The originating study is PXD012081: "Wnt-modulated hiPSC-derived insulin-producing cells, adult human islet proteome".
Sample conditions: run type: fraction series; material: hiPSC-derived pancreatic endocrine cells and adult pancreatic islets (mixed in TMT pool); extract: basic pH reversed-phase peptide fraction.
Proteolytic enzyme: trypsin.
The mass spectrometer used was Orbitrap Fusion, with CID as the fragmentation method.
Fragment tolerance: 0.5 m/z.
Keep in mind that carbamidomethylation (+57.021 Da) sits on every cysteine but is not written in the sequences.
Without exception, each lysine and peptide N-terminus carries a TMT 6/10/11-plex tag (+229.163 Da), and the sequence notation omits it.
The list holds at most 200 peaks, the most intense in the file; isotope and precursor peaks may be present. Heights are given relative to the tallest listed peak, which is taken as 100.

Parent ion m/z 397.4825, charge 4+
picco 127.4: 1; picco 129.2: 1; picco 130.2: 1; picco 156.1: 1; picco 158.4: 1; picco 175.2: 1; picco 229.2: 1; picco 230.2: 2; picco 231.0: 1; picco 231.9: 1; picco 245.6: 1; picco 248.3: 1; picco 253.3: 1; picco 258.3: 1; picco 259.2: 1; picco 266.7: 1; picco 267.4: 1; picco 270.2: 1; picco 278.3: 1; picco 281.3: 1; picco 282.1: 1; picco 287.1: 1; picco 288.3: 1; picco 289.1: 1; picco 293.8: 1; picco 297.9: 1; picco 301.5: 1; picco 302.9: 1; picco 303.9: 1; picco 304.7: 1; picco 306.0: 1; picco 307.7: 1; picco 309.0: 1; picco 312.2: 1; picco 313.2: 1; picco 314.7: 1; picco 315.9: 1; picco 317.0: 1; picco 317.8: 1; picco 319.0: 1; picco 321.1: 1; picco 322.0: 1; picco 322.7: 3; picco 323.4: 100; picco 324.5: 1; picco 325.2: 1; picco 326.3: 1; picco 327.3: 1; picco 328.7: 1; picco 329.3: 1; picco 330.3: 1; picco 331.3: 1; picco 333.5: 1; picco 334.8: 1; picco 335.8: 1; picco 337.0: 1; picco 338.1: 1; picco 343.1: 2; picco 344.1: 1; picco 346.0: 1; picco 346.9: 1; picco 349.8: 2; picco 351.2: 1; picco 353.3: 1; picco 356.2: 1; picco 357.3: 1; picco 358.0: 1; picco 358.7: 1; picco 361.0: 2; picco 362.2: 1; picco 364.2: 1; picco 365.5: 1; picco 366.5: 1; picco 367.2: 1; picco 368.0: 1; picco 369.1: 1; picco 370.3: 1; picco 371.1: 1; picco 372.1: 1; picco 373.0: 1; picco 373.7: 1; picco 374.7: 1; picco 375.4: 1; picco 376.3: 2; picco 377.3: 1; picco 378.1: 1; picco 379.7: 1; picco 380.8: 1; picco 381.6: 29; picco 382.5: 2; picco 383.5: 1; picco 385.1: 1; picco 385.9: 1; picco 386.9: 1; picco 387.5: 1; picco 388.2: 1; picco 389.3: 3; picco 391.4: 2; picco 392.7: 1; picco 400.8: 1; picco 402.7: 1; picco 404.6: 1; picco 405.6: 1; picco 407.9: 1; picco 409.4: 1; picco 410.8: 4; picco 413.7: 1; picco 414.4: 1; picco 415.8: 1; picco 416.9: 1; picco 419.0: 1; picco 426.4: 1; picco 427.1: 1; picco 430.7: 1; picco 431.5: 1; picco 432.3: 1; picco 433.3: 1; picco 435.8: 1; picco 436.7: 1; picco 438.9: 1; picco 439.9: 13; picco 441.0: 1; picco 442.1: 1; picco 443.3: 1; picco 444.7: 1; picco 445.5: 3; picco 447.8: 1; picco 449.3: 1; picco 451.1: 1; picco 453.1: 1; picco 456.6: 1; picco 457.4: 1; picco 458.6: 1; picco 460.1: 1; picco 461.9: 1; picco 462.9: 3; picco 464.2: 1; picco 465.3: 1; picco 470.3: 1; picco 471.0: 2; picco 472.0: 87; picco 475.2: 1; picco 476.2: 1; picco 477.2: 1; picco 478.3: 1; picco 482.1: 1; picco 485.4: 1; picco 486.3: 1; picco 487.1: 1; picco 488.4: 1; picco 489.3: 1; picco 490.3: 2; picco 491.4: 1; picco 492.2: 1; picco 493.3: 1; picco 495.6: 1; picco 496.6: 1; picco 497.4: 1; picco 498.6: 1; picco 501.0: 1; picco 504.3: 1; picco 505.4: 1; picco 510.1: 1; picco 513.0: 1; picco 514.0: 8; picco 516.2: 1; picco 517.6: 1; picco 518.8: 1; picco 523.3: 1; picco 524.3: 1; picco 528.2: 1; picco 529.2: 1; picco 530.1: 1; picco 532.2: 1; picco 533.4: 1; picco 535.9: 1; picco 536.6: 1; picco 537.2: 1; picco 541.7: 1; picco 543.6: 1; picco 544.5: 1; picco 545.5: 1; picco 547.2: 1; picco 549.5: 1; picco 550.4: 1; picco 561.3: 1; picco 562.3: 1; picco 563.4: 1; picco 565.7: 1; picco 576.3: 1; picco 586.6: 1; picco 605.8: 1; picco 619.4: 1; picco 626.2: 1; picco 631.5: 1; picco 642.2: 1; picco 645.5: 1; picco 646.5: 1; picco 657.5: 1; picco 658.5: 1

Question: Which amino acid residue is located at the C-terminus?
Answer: Lysine, K.

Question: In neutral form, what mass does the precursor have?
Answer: Neutral mass = 4 × (m/z − 1.00728) = 1585.901 Da.

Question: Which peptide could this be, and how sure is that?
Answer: M(ox)LAHEDLRK, confident, 99%

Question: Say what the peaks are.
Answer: y3^2+ at 323.4, b6^2+ at 472.0, y6^2+ at 514.0, y5^2+ at 445.5, b6-H2O^2+ at 462.9, y1 at 376.3, b4^2+ at 349.8

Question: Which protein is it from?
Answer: ADP-ribosylation factor-like protein 5A (ARL5A, Q9Y689), residues 109 to 117 (shared; other genes: 1).

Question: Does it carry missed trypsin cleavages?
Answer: The count is 1, after R8.